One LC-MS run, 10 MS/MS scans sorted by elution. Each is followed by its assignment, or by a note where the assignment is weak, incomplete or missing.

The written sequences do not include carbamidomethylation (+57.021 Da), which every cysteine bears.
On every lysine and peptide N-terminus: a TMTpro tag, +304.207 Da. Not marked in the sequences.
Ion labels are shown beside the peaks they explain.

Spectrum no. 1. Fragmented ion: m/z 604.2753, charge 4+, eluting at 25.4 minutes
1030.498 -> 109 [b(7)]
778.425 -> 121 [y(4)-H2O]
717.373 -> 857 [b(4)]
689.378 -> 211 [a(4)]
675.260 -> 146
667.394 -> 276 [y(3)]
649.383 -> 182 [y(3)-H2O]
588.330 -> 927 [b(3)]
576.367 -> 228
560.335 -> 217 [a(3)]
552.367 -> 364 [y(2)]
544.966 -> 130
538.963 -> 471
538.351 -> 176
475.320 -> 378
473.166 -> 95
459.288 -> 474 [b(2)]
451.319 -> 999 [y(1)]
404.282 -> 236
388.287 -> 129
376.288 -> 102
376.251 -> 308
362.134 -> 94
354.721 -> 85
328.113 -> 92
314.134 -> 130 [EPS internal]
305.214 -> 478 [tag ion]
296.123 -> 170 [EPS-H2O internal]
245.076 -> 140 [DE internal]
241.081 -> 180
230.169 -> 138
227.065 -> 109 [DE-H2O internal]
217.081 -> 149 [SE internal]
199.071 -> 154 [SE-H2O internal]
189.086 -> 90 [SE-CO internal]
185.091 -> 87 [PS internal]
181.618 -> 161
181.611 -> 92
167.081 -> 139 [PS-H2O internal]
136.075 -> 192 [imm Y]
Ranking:
* PGEEPSEYT(ph)DEEDTK (confidence 65%)
* PGEEPSEY(ph)TDEEDTK (confidence 20%)
* PGEEPS(ph)EYTDEEDTK (confidence 15%)

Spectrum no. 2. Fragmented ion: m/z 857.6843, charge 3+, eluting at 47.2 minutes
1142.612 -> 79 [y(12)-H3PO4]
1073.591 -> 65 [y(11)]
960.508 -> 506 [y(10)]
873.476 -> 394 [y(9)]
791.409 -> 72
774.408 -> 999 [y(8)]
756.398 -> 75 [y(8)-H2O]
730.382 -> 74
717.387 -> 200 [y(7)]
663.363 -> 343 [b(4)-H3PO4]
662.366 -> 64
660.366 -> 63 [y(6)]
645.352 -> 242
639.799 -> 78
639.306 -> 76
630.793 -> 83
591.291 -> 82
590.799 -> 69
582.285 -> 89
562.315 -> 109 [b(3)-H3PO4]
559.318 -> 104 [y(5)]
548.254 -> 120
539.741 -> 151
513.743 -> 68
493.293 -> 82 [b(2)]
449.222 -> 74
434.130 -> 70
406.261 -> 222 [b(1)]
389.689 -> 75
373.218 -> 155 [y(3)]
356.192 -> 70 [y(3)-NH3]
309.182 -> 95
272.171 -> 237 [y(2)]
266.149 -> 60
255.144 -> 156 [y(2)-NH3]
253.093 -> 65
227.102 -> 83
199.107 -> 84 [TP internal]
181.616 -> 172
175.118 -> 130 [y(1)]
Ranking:
* TSS(ph)TCS(ph)NES(ph)LSVGGTSVTPR (confidence 70%)
* TSST(ph)CS(ph)NES(ph)LSVGGTSVTPR (confidence 20%)

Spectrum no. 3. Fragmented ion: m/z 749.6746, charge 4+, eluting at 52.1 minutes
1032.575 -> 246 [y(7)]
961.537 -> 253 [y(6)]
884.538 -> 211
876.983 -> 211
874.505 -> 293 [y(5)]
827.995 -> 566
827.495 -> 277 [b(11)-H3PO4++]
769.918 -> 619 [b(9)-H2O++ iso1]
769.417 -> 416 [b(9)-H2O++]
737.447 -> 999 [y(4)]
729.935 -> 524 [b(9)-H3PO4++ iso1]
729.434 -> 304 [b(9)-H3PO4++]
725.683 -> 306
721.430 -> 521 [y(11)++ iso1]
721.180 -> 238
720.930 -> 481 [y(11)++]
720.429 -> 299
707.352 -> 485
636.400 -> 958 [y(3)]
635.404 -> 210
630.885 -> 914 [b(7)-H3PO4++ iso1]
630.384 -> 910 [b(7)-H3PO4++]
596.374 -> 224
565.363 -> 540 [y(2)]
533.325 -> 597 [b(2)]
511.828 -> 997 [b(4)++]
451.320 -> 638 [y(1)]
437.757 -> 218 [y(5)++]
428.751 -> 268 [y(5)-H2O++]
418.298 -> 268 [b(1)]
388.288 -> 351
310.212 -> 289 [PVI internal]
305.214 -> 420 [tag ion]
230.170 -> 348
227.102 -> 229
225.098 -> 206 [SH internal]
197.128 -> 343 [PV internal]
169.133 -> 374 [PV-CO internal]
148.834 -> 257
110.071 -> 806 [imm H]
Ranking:
* LDGKPAS(ph)PTPVIVASHTANK (confidence 95%)

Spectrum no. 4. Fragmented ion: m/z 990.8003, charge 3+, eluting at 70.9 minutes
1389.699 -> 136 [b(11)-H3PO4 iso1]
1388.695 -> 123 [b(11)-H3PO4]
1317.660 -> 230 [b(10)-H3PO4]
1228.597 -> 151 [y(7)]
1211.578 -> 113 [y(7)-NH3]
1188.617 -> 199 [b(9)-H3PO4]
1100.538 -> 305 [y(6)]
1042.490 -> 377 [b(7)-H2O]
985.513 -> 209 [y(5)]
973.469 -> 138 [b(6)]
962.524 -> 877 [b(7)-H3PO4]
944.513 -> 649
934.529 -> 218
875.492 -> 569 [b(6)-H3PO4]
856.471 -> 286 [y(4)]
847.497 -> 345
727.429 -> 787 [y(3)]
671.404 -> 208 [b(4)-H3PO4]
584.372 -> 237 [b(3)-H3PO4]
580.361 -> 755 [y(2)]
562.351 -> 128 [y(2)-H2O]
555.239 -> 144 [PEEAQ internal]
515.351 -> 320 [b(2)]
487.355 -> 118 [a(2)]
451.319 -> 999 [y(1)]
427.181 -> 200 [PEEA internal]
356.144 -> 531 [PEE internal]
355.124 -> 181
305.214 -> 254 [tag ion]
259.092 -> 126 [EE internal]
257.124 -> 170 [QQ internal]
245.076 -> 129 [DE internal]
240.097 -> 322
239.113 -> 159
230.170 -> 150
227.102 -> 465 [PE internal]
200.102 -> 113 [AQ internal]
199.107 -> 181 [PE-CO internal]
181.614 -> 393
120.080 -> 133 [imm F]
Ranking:
* PLS(ph)SGFSPEEAQQQDEEFEK (confidence 80%)
* PLSS(ph)GFSPEEAQQQDEEFEK (confidence 20%)

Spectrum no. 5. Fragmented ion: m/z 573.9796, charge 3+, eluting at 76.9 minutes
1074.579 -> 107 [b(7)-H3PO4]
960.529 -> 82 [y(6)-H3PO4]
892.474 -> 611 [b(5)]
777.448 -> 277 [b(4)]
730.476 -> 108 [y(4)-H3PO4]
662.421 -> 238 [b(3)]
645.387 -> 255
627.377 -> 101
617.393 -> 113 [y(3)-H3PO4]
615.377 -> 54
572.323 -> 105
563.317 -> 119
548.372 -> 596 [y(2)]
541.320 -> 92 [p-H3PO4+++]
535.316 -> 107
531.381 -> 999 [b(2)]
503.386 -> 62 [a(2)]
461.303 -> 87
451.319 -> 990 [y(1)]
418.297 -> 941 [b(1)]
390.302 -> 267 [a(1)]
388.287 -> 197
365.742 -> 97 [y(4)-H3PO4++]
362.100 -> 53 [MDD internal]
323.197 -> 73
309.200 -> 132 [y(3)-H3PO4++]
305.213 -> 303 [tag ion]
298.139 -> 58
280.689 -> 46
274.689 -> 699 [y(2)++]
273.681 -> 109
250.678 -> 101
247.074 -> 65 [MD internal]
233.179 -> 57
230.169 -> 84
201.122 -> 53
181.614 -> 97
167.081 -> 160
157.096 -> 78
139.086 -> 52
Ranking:
* ILMDDLS(ph)PK (confidence 99%)

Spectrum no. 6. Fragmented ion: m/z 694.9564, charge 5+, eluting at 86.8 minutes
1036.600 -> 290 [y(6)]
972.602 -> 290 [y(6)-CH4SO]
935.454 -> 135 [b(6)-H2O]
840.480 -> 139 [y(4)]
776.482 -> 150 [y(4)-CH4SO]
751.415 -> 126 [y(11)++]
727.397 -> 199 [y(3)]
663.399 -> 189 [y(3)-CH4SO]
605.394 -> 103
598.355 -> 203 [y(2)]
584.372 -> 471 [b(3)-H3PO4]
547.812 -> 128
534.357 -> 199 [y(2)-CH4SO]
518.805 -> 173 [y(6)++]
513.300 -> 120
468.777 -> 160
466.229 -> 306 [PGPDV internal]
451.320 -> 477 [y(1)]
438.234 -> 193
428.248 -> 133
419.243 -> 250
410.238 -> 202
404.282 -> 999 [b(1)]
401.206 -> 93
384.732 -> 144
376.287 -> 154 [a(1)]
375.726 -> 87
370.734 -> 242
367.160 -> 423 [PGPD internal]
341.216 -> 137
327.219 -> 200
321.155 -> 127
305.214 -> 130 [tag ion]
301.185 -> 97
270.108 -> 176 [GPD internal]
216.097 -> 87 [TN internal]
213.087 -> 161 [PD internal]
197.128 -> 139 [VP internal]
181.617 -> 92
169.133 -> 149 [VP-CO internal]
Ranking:
* VPT(ph)PSSVASAETNSQQPGPDVPVLEM(ox)K as its M+1 isotope (confidence 85%)

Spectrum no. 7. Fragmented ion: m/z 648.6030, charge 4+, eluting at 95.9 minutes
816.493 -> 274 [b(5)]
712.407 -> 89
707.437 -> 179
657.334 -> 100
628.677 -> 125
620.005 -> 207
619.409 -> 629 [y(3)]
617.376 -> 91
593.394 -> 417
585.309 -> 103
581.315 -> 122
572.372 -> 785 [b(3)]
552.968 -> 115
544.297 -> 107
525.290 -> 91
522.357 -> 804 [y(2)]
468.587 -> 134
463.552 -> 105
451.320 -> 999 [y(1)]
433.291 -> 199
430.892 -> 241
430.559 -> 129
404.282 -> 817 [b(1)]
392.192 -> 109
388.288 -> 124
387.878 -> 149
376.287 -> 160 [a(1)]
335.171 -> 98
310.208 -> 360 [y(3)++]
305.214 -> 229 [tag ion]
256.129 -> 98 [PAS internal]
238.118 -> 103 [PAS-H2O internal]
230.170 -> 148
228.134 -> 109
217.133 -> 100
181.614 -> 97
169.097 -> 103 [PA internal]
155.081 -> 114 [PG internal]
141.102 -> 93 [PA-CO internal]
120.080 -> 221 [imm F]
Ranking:
* VPAPFPGT(ph)PGPASPPAFPAK (confidence 45%)
* VPAPFPGTPGPAS(ph)PPAFPAK (confidence 45%)

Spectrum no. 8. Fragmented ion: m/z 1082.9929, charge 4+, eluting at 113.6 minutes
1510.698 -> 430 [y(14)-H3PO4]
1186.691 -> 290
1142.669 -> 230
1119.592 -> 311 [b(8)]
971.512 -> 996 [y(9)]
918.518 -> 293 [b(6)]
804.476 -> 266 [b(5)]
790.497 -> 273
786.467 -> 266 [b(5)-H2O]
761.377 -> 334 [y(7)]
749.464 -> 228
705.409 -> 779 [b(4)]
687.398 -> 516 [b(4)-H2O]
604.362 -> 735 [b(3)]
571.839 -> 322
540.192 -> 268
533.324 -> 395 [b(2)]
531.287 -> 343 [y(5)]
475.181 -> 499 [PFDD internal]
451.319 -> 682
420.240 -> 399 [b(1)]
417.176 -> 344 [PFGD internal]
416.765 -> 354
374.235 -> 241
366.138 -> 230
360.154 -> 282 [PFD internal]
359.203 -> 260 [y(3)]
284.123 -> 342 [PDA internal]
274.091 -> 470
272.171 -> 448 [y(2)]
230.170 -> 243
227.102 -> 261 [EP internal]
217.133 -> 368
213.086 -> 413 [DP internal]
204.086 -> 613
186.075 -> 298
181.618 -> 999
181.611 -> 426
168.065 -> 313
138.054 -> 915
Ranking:
* DLATVNSNPFDDPDAAELNPFGDPDS(ph)EEPITETASPR as its M+1 isotope (confidence 85%)

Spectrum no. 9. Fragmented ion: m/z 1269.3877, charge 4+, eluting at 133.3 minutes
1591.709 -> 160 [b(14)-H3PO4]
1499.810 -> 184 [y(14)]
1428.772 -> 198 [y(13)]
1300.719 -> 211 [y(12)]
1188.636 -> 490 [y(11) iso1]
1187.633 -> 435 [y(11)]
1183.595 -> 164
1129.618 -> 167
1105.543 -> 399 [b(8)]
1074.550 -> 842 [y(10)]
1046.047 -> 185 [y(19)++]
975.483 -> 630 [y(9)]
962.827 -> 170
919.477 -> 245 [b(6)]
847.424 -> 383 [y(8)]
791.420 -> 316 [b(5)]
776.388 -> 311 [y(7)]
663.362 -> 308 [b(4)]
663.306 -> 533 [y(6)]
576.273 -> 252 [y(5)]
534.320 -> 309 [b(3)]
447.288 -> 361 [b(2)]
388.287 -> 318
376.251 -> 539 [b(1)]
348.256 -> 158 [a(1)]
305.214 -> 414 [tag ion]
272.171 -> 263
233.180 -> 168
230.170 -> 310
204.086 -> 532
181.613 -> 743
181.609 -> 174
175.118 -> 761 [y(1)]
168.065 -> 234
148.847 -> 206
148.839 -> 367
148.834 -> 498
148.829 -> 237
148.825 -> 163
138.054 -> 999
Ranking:
* AASEQQADTSGGDS(ph)PKDESKPPFSYAQLIVQAISSAQDR as its M+2 isotope (confidence 65%)
* AASEQQADTS(ph)GGDSPKDESKPPFSYAQLIVQAISSAQDR as its M+2 isotope (confidence 20%)
* AASEQQADTSGGDSPKDES(ph)KPPFSYAQLIVQAISSAQDR as its M+2 isotope (confidence 5%)
* AASEQQADT(ph)SGGDSPKDESKPPFSYAQLIVQAISSAQDR as its M+2 isotope (confidence 5%)

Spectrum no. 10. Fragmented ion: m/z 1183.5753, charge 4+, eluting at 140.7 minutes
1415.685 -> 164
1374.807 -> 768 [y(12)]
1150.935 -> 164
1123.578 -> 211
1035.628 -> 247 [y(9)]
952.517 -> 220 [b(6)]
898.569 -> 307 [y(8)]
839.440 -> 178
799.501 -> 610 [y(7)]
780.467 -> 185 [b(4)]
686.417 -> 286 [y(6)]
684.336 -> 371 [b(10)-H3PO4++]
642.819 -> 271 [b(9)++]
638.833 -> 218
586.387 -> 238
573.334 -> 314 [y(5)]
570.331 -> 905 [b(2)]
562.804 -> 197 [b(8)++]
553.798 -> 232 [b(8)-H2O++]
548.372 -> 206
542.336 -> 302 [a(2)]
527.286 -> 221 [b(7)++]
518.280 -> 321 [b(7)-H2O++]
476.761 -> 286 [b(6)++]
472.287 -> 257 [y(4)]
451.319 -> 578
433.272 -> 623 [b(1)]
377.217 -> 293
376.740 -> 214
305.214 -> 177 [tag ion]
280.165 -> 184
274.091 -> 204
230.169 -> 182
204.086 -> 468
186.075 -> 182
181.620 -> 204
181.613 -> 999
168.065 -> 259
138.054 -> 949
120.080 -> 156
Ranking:
* QHPLGDTACT(ph)VEMPPLS(ph)PCLSEELLDPELHVLITPSLR as its M+2 isotope (confidence 40%)
* QHPLGDTACTVEMPPLS(ph)PCLS(ph)EELLDPELHVLITPSLR as its M+2 isotope (confidence 25%)
* QHPLGDTACT(ph)VEMPPLSPCLS(ph)EELLDPELHVLITPSLR as its M+2 isotope (confidence 10%)
* QHPLGDT(ph)ACTVEMPPLS(ph)PCLSEELLDPELHVLITPSLR as its M+2 isotope (confidence 10%)

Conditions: Organism of origin: Homo sapiens. The study asks how inhibition of Aurora kinase B with barasertib changes protein phosphorylation in wild-type and Cdh1 mutant RPE1 cells. Conditions were multiplexed with TMT16 labelling, and phosphopeptides were enriched and analysed; both runs hold the pooled labelled mix. Protein cleavage by trypsin. Instrument and fragmentation method: Orbitrap Eclipse, HCD.